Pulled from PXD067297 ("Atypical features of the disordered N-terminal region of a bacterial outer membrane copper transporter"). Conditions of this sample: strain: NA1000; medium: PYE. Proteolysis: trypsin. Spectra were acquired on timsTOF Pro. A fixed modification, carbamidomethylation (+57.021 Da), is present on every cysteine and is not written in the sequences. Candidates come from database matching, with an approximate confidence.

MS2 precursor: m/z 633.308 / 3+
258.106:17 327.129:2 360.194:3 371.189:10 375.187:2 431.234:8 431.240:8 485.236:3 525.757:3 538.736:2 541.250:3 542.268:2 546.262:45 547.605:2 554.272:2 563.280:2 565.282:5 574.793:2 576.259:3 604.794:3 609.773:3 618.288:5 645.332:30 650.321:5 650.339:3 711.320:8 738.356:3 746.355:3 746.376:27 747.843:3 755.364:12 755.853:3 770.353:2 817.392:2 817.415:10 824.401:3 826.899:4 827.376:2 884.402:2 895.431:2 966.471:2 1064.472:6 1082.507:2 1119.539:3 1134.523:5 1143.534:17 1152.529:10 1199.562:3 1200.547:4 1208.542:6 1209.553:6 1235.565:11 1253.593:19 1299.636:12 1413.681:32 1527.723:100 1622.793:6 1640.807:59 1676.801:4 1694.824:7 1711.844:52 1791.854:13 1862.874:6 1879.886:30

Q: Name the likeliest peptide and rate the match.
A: DAALNNRPNDATVDAQGR - 0.99

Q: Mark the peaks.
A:
- 258.106: b3
- 327.129: int PND
- 360.194: y3
- 371.189: b4
- 431.234: y4
- 485.236: b5
- 541.250: b10++
- 546.262: y5
- 547.605: y15+++
- 618.288: b12-H2O++
- 645.332: y6
- 650.321: y12++
- 738.356: b7-NH3
- 746.376: y7
- 755.364: b7
- 755.853: y14-NH3++
- 817.415: y8
- 966.471: b9
- 1064.472: b10-NH3
- 1134.523: b11-H2O
- 1143.534: y11
- 1152.529: b11
- 1235.565: b12-H2O
- 1253.593: b12
- 1299.636: y12
- 1413.681: y13
- 1527.723: y14
- 1622.793: y15-H2O
- 1640.807: y15
- 1694.824: y16-NH3
- 1711.844: y16